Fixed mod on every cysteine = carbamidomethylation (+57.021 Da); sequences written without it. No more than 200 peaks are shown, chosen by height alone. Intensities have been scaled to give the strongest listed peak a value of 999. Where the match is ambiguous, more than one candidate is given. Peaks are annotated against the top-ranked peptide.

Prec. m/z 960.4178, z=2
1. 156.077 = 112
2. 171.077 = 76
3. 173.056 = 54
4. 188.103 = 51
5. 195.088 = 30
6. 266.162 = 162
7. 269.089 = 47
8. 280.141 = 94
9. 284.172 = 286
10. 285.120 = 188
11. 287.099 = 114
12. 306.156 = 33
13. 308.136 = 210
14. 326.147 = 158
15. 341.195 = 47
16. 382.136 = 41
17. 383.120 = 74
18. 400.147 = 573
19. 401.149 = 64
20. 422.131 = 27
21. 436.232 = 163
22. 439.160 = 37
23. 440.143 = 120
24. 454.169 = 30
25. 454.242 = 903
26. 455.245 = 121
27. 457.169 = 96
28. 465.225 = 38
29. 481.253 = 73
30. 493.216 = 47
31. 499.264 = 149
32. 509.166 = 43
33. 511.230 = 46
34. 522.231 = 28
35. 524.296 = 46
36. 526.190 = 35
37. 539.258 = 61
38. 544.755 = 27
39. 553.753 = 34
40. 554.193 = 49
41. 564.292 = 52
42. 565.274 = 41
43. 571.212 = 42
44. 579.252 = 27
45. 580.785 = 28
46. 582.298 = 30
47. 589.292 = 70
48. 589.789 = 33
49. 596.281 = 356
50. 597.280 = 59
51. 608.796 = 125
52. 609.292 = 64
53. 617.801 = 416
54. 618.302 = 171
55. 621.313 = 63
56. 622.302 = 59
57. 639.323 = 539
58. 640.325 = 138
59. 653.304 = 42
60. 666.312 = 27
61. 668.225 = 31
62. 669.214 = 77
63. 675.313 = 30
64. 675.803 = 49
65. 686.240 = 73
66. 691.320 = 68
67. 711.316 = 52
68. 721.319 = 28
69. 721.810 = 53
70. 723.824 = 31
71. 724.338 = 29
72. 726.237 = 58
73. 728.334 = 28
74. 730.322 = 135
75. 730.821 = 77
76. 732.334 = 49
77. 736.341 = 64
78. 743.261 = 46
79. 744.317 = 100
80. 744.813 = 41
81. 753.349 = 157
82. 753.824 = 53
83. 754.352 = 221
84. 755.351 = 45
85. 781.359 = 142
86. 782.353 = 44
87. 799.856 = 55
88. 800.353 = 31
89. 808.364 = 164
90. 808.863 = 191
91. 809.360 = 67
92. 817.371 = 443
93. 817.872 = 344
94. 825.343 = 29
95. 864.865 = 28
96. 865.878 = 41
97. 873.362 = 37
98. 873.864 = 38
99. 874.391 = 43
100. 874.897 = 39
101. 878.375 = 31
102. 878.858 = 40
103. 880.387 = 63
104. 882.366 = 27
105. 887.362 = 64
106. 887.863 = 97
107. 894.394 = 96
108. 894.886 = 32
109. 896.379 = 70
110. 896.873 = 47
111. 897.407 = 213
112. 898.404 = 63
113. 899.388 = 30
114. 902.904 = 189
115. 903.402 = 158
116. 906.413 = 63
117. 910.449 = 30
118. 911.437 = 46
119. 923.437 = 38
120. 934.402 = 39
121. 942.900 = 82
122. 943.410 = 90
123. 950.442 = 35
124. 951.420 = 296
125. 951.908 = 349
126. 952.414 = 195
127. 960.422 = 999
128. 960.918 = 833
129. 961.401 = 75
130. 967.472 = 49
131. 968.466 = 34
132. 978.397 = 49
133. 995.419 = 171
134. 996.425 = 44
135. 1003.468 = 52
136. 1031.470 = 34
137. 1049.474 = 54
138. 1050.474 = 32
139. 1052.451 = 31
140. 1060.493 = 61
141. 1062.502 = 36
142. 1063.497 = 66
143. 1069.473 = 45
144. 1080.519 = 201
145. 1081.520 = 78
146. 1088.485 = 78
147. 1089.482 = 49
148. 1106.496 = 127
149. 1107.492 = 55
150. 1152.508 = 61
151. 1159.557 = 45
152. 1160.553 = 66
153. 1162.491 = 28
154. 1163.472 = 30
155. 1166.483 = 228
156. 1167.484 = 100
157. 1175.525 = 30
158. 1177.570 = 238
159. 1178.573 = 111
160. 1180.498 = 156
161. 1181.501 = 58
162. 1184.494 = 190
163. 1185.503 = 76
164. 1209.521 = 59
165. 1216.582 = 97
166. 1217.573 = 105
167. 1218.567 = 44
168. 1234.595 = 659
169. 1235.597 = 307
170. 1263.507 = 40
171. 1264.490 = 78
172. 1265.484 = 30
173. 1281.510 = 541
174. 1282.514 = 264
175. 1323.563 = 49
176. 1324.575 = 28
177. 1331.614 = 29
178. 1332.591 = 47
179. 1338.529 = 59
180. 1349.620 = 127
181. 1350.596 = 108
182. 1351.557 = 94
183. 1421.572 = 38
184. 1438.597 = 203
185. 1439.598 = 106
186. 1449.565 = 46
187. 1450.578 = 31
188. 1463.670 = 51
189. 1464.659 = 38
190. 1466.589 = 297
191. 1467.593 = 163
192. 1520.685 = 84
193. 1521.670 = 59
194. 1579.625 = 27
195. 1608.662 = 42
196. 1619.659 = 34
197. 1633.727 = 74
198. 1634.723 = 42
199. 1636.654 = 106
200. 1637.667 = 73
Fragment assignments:
* 284.17 = y2 +HK
* 341.20 = y3 +G
* 454.24 = y4 +P[Oxidation]
* 582.30 = y5 +Q
* 639.32 = y6 +G
* 754.35 = y7 +D
* 910.45 = y8 +R
* 967.47 = y9 +G
* 1080.52 = y10 +P[Oxidation]
* 1177.57 = y11 +P
* 589.29 = y11++
* 1234.60 = y12 +G
* 617.80 = y12++
* 1349.62 = y13 +D
* 675.31 = y13++
* 1463.67 = y14 +N
* 732.33 = y14++
* 1520.69 = y15 +G
* 1633.73 = y16 +P[Oxidation]
* 817.37 = y16++
* 874.39 = y17++ +N
* 902.90 = y18++ +G
* 173.06 = b2 +DG
* 287.10 = b3 +N
* 400.15 = b4 +P[Oxidation]
* 457.17 = b5 +G
* 571.21 = b6 +N
* 686.24 = b7 +D
* 743.26 = b8 +G
* 1166.48 = b12
* 1281.51 = b13 +D
* 1338.53 = b14 +G
* 1466.59 = b15 +Q
* 1636.65 = b17 +P[Oxidation]G
* 887.36 = b18++ +H
* 266.16 = y2-H2O
* 436.23 = y4-H2O
* 565.27 = y5-NH3
* 622.30 = y6-NH3
* 736.34 = y7-H2O
* 950.44 = y9-NH3
* 1062.50 = y10-H2O
* 1063.50 = y10-NH3
* 1159.56 = y11-H2O
* 1160.55 = y11-NH3
* 1216.58 = y12-H2O
* 1217.57 = y12-NH3
* 608.80 = y12-H2O++
* 1331.61 = y13-H2O
* 1332.59 = y13-NH3
* 666.31 = y13-H2O++
* 723.82 = y14-NH3++
* 808.36 = y16-H2O++
* 808.86 = y16-NH3++
* 865.88 = y17-NH3++
* 894.39 = y18-NH3++
* 269.09 = b3-H2O
* 382.14 = b4-H2O
* 383.12 = b4-NH3
* 439.16 = b5-H2O
* 440.14 = b5-NH3
* 668.23 = b7-H2O
* 669.21 = b7-NH3
* 726.24 = b8-NH3
* 1263.51 = b13-H2O
* 1264.49 = b13-NH3
* 1449.57 = b15-NH3
* 878.86 = b18-NH3++
* 1438.60 = a15
* 1608.66 = a17
* 951.42 = parent-H2O++
* 951.91 = parent-NH3++
* 960.42 = parent++
* 171.08 = P[Oxidation]G internal
* 195.09 = GH internal
* 285.12 = GNP[Oxidation] internal
* 308.14 = P[Oxidation]GH internal
* 539.26 = PP[Oxidation]GRD internal
* 596.28 = PP[Oxidation]GRDG internal
* 401.15 = b4 isotope
* 455.25 = y4 isotope
* 589.79 = y11++ isotope
* 597.28 = PP[Oxidation]GRDG internal isotope
* 609.29 = y12-H2O++ isotope
* 618.30 = y12++ isotope
* 640.33 = y6 isotope
* 755.35 = y7 isotope
* 809.36 = y16-NH3++ isotope
* 817.87 = y16++ isotope
* 874.90 = y17++ isotope
* 887.86 = b18++ isotope
* 903.40 = y18++ isotope
* 952.41 = parent-NH3++ isotope
* 960.92 = parent++ isotope
* 1081.52 = y10 isotope
* 1167.48 = b12 isotope
* 1178.57 = y11 isotope
* 1218.57 = y12-NH3 isotope
* 1235.60 = y12 isotope
* 1265.48 = b13-NH3 isotope
* 1282.51 = b13 isotope
* 1439.60 = a15 isotope
* 1450.58 = b15-NH3 isotope
* 1467.59 = b15 isotope
* 1634.72 = y16 isotope
* 1637.67 = b17 isotope
Suggested sequence: DGNP[Oxidation]GNDGPP[Oxidation]GRDGQP[Oxidation]GHK (prob. 0.90)
PTMs: oxidation on P4, oxidation on P10 and oxidation on P16
Chemical formula: C75H114N28O32
Mass error: +2.9 ppm
Explained intensity: 74%
Bond coverage: 18 of 18
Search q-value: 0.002
Source protein: Collagen alpha-2(I) chain (COL1A2, P08123)
Taxon: Homo sapiens

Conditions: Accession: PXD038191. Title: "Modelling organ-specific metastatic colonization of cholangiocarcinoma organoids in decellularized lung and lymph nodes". Species: Homo sapiens. Decellularized scaffolds homogenized, reduced, alkylated, PNGase F and trypsin digested, C18 stage-tip desalted; nanoLC 90 min gradient, Orbitrap Fusion Lumos, HCD data-dependent acquisition, label-free. Sample details: material: decellularized lung tissue. The proteins had been digested by trypsin. Instrument: Orbitrap Fusion Lumos, HCD.